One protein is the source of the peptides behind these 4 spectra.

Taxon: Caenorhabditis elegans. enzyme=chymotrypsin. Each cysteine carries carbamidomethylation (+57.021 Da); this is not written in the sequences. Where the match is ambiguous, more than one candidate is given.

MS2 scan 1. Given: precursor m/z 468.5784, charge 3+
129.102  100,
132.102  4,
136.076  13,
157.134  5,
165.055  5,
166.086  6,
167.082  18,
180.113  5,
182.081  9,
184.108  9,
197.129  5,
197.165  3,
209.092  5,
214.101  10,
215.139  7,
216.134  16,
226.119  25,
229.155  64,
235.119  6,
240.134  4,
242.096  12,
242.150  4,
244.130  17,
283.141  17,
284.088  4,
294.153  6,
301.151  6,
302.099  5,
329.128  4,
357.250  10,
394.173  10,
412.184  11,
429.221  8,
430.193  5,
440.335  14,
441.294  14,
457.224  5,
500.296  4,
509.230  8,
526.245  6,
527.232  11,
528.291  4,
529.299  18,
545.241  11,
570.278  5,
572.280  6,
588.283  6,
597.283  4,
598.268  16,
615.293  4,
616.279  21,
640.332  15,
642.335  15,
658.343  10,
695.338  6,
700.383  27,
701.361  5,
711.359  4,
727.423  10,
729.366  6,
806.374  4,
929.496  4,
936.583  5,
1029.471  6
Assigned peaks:
132.102,y1
229.155,y2
242.096,b2-H2O
284.088,int. EGD-H2O
301.151,int. GDK
302.099,int. EGD
329.128,b3-H2O
357.250,y3
430.193,int. EGDK
457.224,b4-H2O
529.299,y5
545.241,b5-NH3
615.293,b6-H2O
616.279,b6-NH3
640.332,y6-H2O
658.343,y6
729.366,b7-NH3
929.496,y9
1029.471,b10-H2O
Likeliest peptide: QMSKSALEGDKPL
Match confidence: 99%
Not ruled out: none

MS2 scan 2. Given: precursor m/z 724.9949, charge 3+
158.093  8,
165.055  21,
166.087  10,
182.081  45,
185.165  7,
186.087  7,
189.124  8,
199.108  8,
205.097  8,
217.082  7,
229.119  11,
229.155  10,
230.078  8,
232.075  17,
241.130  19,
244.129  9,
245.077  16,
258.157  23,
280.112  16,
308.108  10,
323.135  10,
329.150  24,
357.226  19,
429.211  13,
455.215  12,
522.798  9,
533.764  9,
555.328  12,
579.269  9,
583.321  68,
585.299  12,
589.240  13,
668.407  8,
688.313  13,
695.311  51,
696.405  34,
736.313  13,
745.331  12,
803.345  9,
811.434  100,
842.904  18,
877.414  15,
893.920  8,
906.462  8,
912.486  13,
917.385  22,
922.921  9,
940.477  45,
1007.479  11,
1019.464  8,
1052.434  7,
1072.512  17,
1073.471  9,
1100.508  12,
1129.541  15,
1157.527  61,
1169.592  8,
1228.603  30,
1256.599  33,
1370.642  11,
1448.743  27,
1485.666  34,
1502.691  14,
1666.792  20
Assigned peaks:
182.081,y1
217.082,int. DE-CO
229.119,int. ID
230.078,int. ND
232.075,int. AC
241.130,b2-NH3
244.129,int. DK
245.077,int. DE
258.157,b2
280.112,int. CF-CO
308.108,int. CF
329.150,y2
357.226,b3
429.211,int. NDKA
455.215,int. PEID
555.328,a5
579.269,b10++
583.321,b5
668.407,a6
688.313,y5
696.405,b6
803.345,y6
811.434,b7
842.904,b15++
912.486,a8
917.385,y7
922.921,b16++
940.477,b8
1072.512,a9
1073.471,y9
1100.508,b9
1129.541,a10
1157.527,b10
1228.603,a11
1256.599,b11
1370.642,b12
1485.666,b13
1666.792,b15-H2O
Likeliest peptide: TRVPEIDECGVNDKACFY
Match confidence: 99%
Not ruled out: none

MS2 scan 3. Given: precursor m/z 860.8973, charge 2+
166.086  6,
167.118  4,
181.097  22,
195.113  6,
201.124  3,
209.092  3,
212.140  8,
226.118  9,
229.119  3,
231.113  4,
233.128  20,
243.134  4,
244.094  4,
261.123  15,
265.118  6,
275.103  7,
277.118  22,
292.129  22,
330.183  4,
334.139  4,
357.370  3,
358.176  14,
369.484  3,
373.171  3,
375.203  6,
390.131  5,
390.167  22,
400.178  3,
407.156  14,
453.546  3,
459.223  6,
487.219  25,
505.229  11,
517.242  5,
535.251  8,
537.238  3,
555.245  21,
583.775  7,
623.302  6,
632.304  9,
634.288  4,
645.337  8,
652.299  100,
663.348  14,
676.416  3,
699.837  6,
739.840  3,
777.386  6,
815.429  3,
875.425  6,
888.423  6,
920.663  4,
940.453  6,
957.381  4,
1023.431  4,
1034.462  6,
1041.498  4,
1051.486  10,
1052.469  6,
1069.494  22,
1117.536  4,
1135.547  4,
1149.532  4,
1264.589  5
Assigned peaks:
166.086,y1
167.118,int. PP-CO
195.113,int. PP
233.128,int. PY-CO
244.094,int. QD
261.123,int. PY
275.103,b2-NH3
277.118,y2-H2O
292.129,b2
358.176,int. PPY
390.131,b3-NH3
390.167,int. YEP
407.156,b3
487.219,int. YEPP
517.242,b4-H2O
535.251,b4
537.238,y4-H2O
555.245,y4
583.775,b9++
623.302,b10-H2O++
632.304,b10++
634.288,y5-H2O
645.337,b5-H2O
652.299,y5
663.348,b5
777.386,b6
940.453,b7
1041.498,a8
1051.486,b8-H2O
1052.469,b8-NH3
1069.494,b8
Likeliest peptide: YQDKKNYEPPYEF
Match confidence: 99%
Not ruled out: none

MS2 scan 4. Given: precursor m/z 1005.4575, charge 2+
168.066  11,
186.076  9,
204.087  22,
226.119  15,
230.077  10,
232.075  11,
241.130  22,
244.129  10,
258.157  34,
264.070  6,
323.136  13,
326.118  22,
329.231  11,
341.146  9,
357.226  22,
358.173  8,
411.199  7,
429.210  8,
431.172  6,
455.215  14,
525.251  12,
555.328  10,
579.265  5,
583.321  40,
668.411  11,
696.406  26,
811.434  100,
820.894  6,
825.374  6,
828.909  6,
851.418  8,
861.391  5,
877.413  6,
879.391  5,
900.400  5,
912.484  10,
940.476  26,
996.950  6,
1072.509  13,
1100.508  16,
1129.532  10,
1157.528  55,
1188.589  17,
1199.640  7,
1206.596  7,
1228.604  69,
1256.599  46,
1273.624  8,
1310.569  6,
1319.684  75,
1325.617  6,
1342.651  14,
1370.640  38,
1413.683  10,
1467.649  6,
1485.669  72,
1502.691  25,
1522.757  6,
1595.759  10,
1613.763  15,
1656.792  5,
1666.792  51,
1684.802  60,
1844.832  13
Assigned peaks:
230.077,int. ND
232.075,int. AC
241.130,b2-NH3
244.129,int. DK
258.157,b2
326.118,y2
329.231,a3
357.226,b3
358.173,int. NDK
429.210,int. NDKA
431.172,int. CGVN
455.215,int. PEID
525.251,y4
555.328,a5
579.265,b10++
583.321,b5
668.411,a6
696.406,b6
811.434,b7
912.484,a8
940.476,b8
996.950,p-NH3++
1072.509,a9
1100.508,b9
1129.532,a10
1157.528,b10
1228.604,a11
1256.599,b11
1342.651,a12
1370.640,b12
1467.649,b13-H2O
1485.669,b13
1595.759,b14-H2O
1613.763,b14
1666.792,b15-H2O
1684.802,b15
1844.832,b16
Likeliest peptide: TRVPEIDECGVNDKACF
Match confidence: 99%
Not ruled out: none

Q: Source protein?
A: NADH dehydrogenase [ubiquinone] 1 beta subcomplex subunit 10 (ndub-10, Q93831).

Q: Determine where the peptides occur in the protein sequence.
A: TRVPEIDECGVNDKACF (73-89), TRVPEIDECGVNDKACFY (73-90), YQDKKNYEPPYEF (206-218), QMSKSALEGDKPL (219-231).

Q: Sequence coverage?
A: Coverage = 44/260 residues = 17%.